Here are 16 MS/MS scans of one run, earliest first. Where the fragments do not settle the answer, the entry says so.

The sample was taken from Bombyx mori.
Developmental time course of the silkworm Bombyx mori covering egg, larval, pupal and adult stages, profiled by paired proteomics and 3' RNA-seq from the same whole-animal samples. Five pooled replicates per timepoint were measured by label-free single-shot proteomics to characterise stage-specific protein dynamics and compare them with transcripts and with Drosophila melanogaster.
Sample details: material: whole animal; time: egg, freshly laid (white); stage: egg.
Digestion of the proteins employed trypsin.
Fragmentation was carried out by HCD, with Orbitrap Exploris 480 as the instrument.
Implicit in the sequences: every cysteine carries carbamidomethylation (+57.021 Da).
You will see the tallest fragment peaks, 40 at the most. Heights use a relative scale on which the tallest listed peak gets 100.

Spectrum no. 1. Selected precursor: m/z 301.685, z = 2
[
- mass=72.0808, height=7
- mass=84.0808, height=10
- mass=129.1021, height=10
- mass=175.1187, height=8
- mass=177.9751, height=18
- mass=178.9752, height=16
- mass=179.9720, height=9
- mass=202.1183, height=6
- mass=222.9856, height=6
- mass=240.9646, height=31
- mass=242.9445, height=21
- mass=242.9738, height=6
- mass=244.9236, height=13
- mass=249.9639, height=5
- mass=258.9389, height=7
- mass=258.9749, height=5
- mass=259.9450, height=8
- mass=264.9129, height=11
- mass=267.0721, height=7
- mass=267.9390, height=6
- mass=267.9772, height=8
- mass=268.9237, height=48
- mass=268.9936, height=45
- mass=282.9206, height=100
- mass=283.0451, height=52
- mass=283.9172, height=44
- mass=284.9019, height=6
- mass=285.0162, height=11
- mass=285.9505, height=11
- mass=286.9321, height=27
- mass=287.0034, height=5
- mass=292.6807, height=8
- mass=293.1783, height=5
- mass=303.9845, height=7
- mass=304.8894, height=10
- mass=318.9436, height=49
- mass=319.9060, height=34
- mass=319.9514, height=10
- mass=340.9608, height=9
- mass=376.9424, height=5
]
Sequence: no confident match

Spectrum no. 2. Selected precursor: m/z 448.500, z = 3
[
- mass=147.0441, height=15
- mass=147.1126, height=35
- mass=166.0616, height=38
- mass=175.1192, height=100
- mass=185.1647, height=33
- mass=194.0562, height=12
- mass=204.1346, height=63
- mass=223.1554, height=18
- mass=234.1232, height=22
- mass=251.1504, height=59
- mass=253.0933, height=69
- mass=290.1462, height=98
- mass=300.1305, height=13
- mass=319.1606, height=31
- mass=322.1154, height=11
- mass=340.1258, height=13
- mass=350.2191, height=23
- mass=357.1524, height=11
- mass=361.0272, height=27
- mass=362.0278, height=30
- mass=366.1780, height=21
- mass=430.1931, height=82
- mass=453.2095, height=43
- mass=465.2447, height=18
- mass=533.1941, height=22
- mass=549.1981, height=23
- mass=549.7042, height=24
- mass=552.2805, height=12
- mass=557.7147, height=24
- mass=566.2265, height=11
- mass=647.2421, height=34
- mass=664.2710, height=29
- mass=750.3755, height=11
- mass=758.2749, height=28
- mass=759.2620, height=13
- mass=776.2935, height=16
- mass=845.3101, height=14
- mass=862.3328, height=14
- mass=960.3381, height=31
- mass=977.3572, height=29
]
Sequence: not identified

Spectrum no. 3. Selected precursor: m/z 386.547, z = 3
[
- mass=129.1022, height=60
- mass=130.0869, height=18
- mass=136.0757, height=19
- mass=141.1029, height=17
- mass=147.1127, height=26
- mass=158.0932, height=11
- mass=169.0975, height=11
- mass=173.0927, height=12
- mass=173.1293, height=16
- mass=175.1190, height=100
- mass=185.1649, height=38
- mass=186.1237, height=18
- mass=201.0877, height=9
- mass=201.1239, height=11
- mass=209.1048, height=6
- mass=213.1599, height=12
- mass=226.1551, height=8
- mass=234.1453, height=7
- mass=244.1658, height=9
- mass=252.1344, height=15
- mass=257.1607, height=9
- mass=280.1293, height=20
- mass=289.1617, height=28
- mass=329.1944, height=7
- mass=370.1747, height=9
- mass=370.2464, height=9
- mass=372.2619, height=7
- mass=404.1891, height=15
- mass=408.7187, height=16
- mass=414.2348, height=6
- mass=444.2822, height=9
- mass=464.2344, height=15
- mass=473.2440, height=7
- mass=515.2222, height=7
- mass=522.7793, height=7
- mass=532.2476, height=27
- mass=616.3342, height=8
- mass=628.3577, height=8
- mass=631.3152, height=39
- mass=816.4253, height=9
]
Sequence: unidentified

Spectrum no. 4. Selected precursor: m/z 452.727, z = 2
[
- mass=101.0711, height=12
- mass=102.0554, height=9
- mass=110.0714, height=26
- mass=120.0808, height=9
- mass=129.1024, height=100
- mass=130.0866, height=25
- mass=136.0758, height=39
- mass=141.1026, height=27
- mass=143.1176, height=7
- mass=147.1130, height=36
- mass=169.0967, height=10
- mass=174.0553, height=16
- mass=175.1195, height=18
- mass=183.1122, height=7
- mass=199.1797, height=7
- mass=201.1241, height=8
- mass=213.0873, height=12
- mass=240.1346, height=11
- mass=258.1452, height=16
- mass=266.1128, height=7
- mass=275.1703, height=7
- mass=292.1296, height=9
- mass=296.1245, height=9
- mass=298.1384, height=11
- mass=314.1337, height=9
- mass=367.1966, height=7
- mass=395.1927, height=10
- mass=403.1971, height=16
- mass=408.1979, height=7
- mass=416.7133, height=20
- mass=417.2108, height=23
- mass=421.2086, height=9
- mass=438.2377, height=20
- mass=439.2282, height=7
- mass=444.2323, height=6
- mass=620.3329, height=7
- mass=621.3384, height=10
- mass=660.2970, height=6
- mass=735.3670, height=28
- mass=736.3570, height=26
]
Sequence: unassigned

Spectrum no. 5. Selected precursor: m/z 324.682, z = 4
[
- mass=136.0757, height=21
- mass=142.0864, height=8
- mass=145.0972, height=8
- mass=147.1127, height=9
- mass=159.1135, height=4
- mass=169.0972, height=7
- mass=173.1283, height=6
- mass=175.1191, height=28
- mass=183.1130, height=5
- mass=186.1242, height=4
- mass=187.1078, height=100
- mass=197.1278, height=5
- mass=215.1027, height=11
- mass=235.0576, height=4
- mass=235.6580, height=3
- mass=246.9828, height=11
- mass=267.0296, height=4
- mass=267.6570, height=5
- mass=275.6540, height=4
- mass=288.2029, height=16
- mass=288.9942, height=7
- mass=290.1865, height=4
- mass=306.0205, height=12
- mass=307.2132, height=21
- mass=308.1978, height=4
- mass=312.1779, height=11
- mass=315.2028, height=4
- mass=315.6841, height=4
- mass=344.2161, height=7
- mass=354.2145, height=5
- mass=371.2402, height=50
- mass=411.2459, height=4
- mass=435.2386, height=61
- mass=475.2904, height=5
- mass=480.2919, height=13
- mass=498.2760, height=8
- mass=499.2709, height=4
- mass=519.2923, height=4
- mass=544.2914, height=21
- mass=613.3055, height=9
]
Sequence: unassigned

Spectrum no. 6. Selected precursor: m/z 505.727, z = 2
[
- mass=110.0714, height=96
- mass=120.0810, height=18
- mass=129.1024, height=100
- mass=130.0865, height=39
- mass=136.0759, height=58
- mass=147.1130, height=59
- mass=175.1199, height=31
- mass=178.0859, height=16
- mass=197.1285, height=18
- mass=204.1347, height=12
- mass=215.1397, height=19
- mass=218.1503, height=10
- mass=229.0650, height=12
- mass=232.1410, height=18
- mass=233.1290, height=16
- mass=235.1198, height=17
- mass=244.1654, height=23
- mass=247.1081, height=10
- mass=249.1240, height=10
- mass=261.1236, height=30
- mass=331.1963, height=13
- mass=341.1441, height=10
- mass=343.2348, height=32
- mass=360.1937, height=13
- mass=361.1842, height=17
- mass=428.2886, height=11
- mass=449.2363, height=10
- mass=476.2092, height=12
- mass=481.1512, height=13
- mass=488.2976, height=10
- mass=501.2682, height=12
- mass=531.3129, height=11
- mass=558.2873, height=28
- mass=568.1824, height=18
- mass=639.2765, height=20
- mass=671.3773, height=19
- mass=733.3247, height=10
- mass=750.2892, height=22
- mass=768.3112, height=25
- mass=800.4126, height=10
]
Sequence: ELEYDGER (prob. 0.90)
Peak annotations:
[
- mass=110.0714, height=96 "?"
- mass=120.0810, height=18 "?"
- mass=129.1024, height=100 "?"
- mass=130.0865, height=39 "?"
- mass=136.0759, height=58 "immonium Y"
- mass=147.1130, height=59 "?"
- mass=175.1199, height=31 "y1"
- mass=178.0859, height=16 "?"
- mass=197.1285, height=18 "?"
- mass=204.1347, height=12 "?"
- mass=215.1397, height=19 "a2"
- mass=218.1503, height=10 "?"
- mass=229.0650, height=12 "?"
- mass=232.1410, height=18 "?"
- mass=233.1290, height=16 "?"
- mass=235.1198, height=17 "?"
- mass=244.1654, height=23 "?"
- mass=247.1081, height=10 "?"
- mass=249.1240, height=10 "?"
- mass=261.1236, height=30 "?"
- mass=331.1963, height=13 "?"
- mass=341.1441, height=10 "?"
- mass=343.2348, height=32 "?"
- mass=360.1937, height=13 "?"
- mass=361.1842, height=17 "y3"
- mass=428.2886, height=11 "?"
- mass=449.2363, height=10 "?"
- mass=476.2092, height=12 "y4"
- mass=481.1512, height=13 "?"
- mass=488.2976, height=10 "?"
- mass=501.2682, height=12 "?"
- mass=531.3129, height=11 "?"
- mass=558.2873, height=28 "?"
- mass=568.1824, height=18 "?"
- mass=639.2765, height=20 "y5"
- mass=671.3773, height=19 "?"
- mass=733.3247, height=10 "?"
- mass=750.2892, height=22 "?"
- mass=768.3112, height=25 "y6"
- mass=800.4126, height=10 "?"
]

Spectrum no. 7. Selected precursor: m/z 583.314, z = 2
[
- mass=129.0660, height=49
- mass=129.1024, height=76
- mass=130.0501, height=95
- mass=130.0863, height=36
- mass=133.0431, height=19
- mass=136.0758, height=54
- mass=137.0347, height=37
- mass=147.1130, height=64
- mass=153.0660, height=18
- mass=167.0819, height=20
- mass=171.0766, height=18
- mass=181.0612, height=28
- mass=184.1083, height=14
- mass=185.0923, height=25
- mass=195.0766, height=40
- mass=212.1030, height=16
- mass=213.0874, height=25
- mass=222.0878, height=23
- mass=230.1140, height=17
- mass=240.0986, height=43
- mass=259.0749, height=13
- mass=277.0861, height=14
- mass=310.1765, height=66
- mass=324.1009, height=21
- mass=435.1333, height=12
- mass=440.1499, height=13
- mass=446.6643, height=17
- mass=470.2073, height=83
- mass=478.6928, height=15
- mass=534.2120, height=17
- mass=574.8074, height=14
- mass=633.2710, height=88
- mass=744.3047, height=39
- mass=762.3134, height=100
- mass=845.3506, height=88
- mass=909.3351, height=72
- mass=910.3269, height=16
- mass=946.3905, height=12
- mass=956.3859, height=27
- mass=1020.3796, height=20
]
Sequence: QKGEFSAIGTK (prob. 0.60) / something unlisted (prob. 0.40)
Peak annotations:
[
- mass=129.0660, height=49 "?"
- mass=129.1024, height=76 "y1-H2O"
- mass=130.0501, height=95 "?"
- mass=130.0863, height=36 "y1-NH3"
- mass=133.0431, height=19 "?"
- mass=136.0758, height=54 "?"
- mass=137.0347, height=37 "?"
- mass=147.1130, height=64 "y1"
- mass=153.0660, height=18 "?"
- mass=167.0819, height=20 "?"
- mass=171.0766, height=18 "?"
- mass=181.0612, height=28 "?"
- mass=184.1083, height=14 "?"
- mass=185.0923, height=25 "?"
- mass=195.0766, height=40 "?"
- mass=212.1030, height=16 "?"
- mass=213.0874, height=25 "?"
- mass=222.0878, height=23 "?"
- mass=230.1140, height=17 "?"
- mass=240.0986, height=43 "?"
- mass=259.0749, height=13 "?"
- mass=277.0861, height=14 "?"
- mass=310.1765, height=66 "?"
- mass=324.1009, height=21 "?"
- mass=435.1333, height=12 "?"
- mass=440.1499, height=13 "?"
- mass=446.6643, height=17 "?"
- mass=470.2073, height=83 "?"
- mass=478.6928, height=15 "?"
- mass=534.2120, height=17 "?"
- mass=574.8074, height=14 "precursor-NH3^2"
- mass=633.2710, height=88 "?"
- mass=744.3047, height=39 "?"
- mass=762.3134, height=100 "?"
- mass=845.3506, height=88 "?"
- mass=909.3351, height=72 "?"
- mass=910.3269, height=16 "?"
- mass=946.3905, height=12 "?"
- mass=956.3859, height=27 "?"
- mass=1020.3796, height=20 "?"
]

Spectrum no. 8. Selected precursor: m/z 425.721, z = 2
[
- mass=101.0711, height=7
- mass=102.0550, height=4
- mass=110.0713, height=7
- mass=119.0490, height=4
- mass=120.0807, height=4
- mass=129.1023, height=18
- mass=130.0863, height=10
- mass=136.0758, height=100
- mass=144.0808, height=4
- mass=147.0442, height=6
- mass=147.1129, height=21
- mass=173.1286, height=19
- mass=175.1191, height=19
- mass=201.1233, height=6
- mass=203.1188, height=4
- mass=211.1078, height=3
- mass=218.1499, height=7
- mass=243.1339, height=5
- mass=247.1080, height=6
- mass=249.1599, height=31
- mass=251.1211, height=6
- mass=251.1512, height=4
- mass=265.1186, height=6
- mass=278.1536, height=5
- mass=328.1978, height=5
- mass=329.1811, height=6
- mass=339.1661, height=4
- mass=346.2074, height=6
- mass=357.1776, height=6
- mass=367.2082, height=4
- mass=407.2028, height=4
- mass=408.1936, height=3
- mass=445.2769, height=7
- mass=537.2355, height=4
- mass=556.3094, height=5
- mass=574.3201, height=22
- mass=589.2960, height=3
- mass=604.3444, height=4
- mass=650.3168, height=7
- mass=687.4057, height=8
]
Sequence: SLIECTK (prob. 0.65) / something unlisted (prob. 0.35)
Peak annotations:
[
- mass=101.0711, height=7 "?"
- mass=102.0550, height=4 "immonium E"
- mass=110.0713, height=7 "?"
- mass=119.0490, height=4 "?"
- mass=120.0807, height=4 "?"
- mass=129.1023, height=18 "y1-H2O"
- mass=130.0863, height=10 "y1-NH3"
- mass=136.0758, height=100 "?"
- mass=144.0808, height=4 "?"
- mass=147.0442, height=6 "?"
- mass=147.1129, height=21 "y1"
- mass=173.1286, height=19 "a2"
- mass=175.1191, height=19 "?"
- mass=201.1233, height=6 "b2"
- mass=203.1188, height=4 "?"
- mass=211.1078, height=3 "?"
- mass=218.1499, height=7 "?"
- mass=243.1339, height=5 "?"
- mass=247.1080, height=6 "?"
- mass=249.1599, height=31 "?"
- mass=251.1211, height=6 "?"
- mass=251.1512, height=4 "?"
- mass=265.1186, height=6 "?"
- mass=278.1536, height=5 "?"
- mass=328.1978, height=5 "?"
- mass=329.1811, height=6 "?"
- mass=339.1661, height=4 "?"
- mass=346.2074, height=6 "?"
- mass=357.1776, height=6 "?"
- mass=367.2082, height=4 "?"
- mass=407.2028, height=4 "?"
- mass=408.1936, height=3 "y3"
- mass=445.2769, height=7 "?"
- mass=537.2355, height=4 "y4"
- mass=556.3094, height=5 "?"
- mass=574.3201, height=22 "?"
- mass=589.2960, height=3 "?"
- mass=604.3444, height=4 "?"
- mass=650.3168, height=7 "y5"
- mass=687.4057, height=8 "?"
]

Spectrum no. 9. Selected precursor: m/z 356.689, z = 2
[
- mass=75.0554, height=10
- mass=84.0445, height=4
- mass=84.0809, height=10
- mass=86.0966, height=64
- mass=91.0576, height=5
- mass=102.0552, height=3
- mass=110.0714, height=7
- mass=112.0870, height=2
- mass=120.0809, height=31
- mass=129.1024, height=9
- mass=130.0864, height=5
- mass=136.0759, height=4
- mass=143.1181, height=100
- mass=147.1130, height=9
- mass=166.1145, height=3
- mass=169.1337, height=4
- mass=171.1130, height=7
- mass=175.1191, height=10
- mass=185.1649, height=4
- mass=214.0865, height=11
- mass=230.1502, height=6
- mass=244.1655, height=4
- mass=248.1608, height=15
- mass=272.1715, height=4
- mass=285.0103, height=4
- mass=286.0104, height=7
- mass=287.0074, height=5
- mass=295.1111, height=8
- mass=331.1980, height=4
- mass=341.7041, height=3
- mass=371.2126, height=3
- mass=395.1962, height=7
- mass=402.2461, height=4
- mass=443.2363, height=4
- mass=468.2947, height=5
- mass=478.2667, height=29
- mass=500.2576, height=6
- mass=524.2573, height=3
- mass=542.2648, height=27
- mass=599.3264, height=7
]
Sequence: unknown

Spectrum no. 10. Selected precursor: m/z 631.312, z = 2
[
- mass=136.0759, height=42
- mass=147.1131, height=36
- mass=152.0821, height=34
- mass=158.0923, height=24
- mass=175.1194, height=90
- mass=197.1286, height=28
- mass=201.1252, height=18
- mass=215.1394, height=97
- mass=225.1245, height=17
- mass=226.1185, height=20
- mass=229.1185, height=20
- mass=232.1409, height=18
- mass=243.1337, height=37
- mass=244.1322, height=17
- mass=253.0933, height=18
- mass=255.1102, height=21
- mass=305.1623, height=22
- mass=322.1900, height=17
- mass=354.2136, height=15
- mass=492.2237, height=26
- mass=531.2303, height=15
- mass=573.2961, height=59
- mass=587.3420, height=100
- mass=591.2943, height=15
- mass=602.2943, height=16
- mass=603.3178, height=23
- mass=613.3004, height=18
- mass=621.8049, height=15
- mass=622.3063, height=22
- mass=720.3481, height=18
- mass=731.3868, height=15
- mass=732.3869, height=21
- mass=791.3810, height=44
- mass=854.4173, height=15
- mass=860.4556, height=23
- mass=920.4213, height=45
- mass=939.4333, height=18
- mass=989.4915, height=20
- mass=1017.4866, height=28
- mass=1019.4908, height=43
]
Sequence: EIVEAEVSEEK (prob. 0.99)
Peak annotations:
[
- mass=136.0759, height=42 "?"
- mass=147.1131, height=36 "y1"
- mass=152.0821, height=34 "?"
- mass=158.0923, height=24 "?"
- mass=175.1194, height=90 "?"
- mass=197.1286, height=28 "?"
- mass=201.1252, height=18 "?"
- mass=215.1394, height=97 "a2"
- mass=225.1245, height=17 "b2-H2O"
- mass=226.1185, height=20 "?"
- mass=229.1185, height=20 "?"
- mass=232.1409, height=18 "?"
- mass=243.1337, height=37 "b2"
- mass=244.1322, height=17 "?"
- mass=253.0933, height=18 "?"
- mass=255.1102, height=21 "?"
- mass=305.1623, height=22 "?"
- mass=322.1900, height=17 "?"
- mass=354.2136, height=15 "?"
- mass=492.2237, height=26 "y4"
- mass=531.2303, height=15 "?"
- mass=573.2961, height=59 "y5-H2O"
- mass=587.3420, height=100 "?"
- mass=591.2943, height=15 "y5"
- mass=602.2943, height=16 "?"
- mass=603.3178, height=23 "?"
- mass=613.3004, height=18 "?"
- mass=621.8049, height=15 "?"
- mass=622.3063, height=22 "precursor-H2O^2"
- mass=720.3481, height=18 "y6"
- mass=731.3868, height=15 "?"
- mass=732.3869, height=21 "?"
- mass=791.3810, height=44 "y7"
- mass=854.4173, height=15 "?"
- mass=860.4556, height=23 "?"
- mass=920.4213, height=45 "y8"
- mass=939.4333, height=18 "?"
- mass=989.4915, height=20 "?"
- mass=1017.4866, height=28 "?"
- mass=1019.4908, height=43 "y9"
]

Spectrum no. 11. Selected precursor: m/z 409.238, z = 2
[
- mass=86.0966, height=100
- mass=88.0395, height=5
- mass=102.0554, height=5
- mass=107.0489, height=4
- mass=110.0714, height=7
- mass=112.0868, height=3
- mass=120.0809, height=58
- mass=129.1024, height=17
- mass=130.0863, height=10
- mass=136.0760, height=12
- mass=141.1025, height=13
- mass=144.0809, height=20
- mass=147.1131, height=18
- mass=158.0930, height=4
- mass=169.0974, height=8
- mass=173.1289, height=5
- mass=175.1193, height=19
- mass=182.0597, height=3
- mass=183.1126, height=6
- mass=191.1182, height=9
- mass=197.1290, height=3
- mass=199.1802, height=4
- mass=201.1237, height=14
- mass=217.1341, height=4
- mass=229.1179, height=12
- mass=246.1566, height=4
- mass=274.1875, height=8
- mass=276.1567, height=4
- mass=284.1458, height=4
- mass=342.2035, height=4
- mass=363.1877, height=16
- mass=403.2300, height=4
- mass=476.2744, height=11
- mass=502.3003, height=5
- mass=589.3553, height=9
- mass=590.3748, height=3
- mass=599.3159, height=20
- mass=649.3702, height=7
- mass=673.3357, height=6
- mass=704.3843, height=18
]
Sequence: IDILSEK (prob. 0.95)
Peak annotations:
[
- mass=86.0966, height=100 "immonium L/I"
- mass=88.0395, height=5 "immonium D"
- mass=102.0554, height=5 "immonium E"
- mass=107.0489, height=4 "?"
- mass=110.0714, height=7 "?"
- mass=112.0868, height=3 "?"
- mass=120.0809, height=58 "?"
- mass=129.1024, height=17 "y1-H2O"
- mass=130.0863, height=10 "y1-NH3"
- mass=136.0760, height=12 "?"
- mass=141.1025, height=13 "?"
- mass=144.0809, height=20 "?"
- mass=147.1131, height=18 "y1"
- mass=158.0930, height=4 "?"
- mass=169.0974, height=8 "?"
- mass=173.1289, height=5 "?"
- mass=175.1193, height=19 "?"
- mass=182.0597, height=3 "?"
- mass=183.1126, height=6 "?"
- mass=191.1182, height=9 "?"
- mass=197.1290, height=3 "?"
- mass=199.1802, height=4 "?"
- mass=201.1237, height=14 "a2"
- mass=217.1341, height=4 "?"
- mass=229.1179, height=12 "b2"
- mass=246.1566, height=4 "?"
- mass=274.1875, height=8 "?"
- mass=276.1567, height=4 "y2"
- mass=284.1458, height=4 "?"
- mass=342.2035, height=4 "b3"
- mass=363.1877, height=16 "y3"
- mass=403.2300, height=4 "?"
- mass=476.2744, height=11 "y4"
- mass=502.3003, height=5 "?"
- mass=589.3553, height=9 "y5"
- mass=590.3748, height=3 "?"
- mass=599.3159, height=20 "?"
- mass=649.3702, height=7 "?"
- mass=673.3357, height=6 "?"
- mass=704.3843, height=18 "y6"
]

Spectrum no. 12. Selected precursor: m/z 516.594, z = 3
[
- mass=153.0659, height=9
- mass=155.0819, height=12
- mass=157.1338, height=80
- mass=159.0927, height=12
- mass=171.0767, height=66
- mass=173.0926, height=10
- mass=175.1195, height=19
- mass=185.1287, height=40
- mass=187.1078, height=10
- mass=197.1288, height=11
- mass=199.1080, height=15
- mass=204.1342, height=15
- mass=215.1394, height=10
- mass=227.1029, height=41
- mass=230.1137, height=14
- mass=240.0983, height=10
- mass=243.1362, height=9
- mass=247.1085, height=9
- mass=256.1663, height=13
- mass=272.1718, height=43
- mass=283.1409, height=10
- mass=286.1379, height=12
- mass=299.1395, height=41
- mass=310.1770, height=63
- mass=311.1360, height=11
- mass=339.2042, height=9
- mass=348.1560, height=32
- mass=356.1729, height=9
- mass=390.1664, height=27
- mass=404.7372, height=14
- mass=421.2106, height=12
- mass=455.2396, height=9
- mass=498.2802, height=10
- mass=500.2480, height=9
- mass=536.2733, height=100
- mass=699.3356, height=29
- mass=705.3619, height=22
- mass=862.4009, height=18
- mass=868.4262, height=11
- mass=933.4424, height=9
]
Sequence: no peptide assigned

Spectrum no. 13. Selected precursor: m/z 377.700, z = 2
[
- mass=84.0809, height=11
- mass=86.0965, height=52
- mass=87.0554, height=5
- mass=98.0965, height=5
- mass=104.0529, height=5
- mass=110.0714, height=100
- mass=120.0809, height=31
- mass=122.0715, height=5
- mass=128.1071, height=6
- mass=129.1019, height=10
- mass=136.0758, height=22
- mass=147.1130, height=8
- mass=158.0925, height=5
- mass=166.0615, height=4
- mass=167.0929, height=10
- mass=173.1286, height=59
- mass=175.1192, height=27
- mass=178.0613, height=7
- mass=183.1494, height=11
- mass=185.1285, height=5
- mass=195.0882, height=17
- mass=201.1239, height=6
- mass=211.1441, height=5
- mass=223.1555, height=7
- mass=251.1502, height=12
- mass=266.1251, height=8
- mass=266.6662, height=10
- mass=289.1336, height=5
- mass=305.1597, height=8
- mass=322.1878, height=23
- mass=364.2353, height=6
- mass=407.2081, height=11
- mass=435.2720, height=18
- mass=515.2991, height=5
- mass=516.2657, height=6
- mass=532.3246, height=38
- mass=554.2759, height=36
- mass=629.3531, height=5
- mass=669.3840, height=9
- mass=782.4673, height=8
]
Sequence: no confident match

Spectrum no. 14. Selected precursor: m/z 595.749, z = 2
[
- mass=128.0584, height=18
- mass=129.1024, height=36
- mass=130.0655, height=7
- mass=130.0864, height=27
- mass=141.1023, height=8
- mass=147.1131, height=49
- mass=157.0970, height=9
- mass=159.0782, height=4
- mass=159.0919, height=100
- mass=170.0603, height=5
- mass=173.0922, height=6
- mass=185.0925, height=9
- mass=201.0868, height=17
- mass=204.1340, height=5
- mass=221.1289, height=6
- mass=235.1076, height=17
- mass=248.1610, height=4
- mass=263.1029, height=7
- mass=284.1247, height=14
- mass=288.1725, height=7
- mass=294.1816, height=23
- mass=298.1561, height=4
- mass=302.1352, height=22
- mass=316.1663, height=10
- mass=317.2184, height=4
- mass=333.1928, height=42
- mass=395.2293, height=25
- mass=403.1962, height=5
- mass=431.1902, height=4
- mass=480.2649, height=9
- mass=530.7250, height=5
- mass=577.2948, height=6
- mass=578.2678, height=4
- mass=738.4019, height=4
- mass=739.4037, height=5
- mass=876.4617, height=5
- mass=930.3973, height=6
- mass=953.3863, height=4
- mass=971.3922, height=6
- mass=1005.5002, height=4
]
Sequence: unassigned

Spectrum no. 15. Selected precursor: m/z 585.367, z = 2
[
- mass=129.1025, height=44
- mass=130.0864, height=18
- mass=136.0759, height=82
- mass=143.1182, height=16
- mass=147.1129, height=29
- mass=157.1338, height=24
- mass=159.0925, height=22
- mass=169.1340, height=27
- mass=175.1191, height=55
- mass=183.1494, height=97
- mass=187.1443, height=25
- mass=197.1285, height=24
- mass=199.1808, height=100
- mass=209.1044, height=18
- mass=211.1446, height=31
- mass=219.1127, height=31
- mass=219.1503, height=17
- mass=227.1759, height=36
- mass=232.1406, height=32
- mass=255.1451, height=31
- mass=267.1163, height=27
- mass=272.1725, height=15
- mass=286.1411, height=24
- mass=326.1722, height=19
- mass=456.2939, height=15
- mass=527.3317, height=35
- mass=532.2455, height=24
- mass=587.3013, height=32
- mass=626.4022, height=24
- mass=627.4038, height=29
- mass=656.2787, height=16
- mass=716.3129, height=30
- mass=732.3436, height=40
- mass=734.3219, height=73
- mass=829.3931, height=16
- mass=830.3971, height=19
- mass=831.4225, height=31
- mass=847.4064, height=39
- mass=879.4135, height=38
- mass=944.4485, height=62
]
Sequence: no reliable match

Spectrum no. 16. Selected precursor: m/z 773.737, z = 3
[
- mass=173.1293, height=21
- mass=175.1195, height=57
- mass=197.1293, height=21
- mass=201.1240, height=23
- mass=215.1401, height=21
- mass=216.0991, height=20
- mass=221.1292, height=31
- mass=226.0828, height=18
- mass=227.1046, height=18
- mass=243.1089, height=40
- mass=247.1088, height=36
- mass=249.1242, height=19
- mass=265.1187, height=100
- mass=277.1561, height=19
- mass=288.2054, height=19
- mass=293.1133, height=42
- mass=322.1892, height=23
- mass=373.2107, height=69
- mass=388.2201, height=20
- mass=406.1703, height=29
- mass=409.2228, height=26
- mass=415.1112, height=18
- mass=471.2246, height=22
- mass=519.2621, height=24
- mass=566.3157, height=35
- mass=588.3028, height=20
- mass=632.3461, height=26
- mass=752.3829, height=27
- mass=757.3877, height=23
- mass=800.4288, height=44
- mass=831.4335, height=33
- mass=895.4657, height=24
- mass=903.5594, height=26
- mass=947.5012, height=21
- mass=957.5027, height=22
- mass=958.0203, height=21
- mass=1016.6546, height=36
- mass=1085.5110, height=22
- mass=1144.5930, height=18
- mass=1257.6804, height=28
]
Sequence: EYLTALYAHLDASGLISQPEK (prob. 0.85) / something unlisted (prob. 0.15)
Peak annotations:
[
- mass=173.1293, height=21 "?"
- mass=175.1195, height=57 "?"
- mass=197.1293, height=21 "?"
- mass=201.1240, height=23 "?"
- mass=215.1401, height=21 "?"
- mass=216.0991, height=20 "int. ASG"
- mass=221.1292, height=31 "?"
- mass=226.0828, height=18 "?"
- mass=227.1046, height=18 "?"
- mass=243.1089, height=40 "?"
- mass=247.1088, height=36 "?"
- mass=249.1242, height=19 "?"
- mass=265.1187, height=100 "a2"
- mass=277.1561, height=19 "?"
- mass=288.2054, height=19 "?"
- mass=293.1133, height=42 "b2"
- mass=322.1892, height=23 "int. AHL"
- mass=373.2107, height=69 "y3"
- mass=388.2201, height=20 "?"
- mass=406.1703, height=29 "?"
- mass=409.2228, height=26 "?"
- mass=415.1112, height=18 "?"
- mass=471.2246, height=22 "?"
- mass=519.2621, height=24 "?"
- mass=566.3157, height=35 "?"
- mass=588.3028, height=20 "y5"
- mass=632.3461, height=26 "?"
- mass=752.3829, height=27 "?"
- mass=757.3877, height=23 "?"
- mass=800.4288, height=44 "?"
- mass=831.4335, height=33 "?"
- mass=895.4657, height=24 "?"
- mass=903.5594, height=26 "?"
- mass=947.5012, height=21 "?"
- mass=957.5027, height=22 "y18^2"
- mass=958.0203, height=21 "?"
- mass=1016.6546, height=36 "?"
- mass=1085.5110, height=22 "?"
- mass=1144.5930, height=18 "y11"
- mass=1257.6804, height=28 "y12"
]